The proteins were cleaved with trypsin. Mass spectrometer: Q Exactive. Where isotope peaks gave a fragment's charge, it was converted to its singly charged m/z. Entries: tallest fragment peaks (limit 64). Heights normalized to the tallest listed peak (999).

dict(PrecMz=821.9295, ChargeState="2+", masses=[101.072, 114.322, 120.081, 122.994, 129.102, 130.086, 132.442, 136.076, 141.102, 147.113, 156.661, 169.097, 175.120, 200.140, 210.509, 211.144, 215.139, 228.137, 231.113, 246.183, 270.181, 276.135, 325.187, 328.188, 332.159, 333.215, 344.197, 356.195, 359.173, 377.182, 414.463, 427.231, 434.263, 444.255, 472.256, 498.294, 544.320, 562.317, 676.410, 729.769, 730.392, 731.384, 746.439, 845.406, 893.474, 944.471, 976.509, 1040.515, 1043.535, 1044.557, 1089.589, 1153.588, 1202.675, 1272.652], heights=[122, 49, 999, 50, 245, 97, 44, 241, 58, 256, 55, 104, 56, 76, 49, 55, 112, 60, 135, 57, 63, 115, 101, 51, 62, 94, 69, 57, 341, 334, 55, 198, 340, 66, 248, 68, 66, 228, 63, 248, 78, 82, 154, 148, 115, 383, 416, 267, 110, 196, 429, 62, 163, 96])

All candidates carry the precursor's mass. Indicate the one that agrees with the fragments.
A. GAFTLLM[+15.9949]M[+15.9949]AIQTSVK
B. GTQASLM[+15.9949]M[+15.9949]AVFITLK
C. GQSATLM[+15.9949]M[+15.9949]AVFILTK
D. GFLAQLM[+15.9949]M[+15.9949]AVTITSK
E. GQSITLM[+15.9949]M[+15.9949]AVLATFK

A
For the b and y ions, the match counts are 11 for A, 1 for B, 1 for C, 1 for D and 2 for E.

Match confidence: 0.99
Fragment ions: 120.081 (imm. F); 976.509 (y9-CH4SO); 359.173 (b4-H2O); 434.263 (y4); 377.182 (b4); 1040.515 (y9); 147.113 (y1); 472.256 (b5-H2O); 129.102 (y1-H2O); 562.317 (y5); 1202.675 (y11-CH4SO); 746.439 (y7); 101.072 (a2); 276.135 (b3); 893.474 (y8); 215.139 (internal-TL); 130.086 (y1-NH3); 333.215 (y3); 1153.588 (y10); 246.183 (y2)